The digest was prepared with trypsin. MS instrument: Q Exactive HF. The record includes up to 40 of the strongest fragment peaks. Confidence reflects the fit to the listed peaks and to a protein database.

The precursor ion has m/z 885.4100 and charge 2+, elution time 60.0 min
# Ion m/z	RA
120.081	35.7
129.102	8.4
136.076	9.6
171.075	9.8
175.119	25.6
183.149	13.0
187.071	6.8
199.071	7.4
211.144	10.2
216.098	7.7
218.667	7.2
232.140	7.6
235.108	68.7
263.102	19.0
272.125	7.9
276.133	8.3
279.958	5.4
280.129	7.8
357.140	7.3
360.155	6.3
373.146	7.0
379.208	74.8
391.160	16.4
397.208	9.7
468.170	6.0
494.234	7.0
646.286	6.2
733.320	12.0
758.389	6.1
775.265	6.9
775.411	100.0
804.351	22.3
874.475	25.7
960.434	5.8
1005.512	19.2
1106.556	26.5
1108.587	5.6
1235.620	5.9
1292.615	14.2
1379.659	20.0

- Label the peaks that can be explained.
  imm F 120.081, y1 175.119, int PL-CO 183.149, int GE 187.071, int PL 211.144, int QS 216.098, y2 232.140, a2 235.108, b2 263.102, int FQ 276.133, b3-H2O 373.146, y3 379.208, b3 391.160, int PLAD 397.208, y4 494.234, y7-NH3 758.389, y7 775.411, y8 874.475, y9 1005.512, y10 1106.556, y11 1235.620, y12 1292.615, y13 1379.659

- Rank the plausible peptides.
  DFQSGETMVPLADFGR
How sure: very strong
Also possible: nothing close

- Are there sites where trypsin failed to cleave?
  No missed sites.

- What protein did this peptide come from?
  Aspergillopepsin-2 (IFM60648_03537, A0ABQ1A2B5, Aspergillus lentulus), residues 213 to 228 (other genes whose proteins hold it: 3).

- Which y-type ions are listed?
  y1, y2, y3, y4, y7, y8, y9, y10, y11, y12 and y13.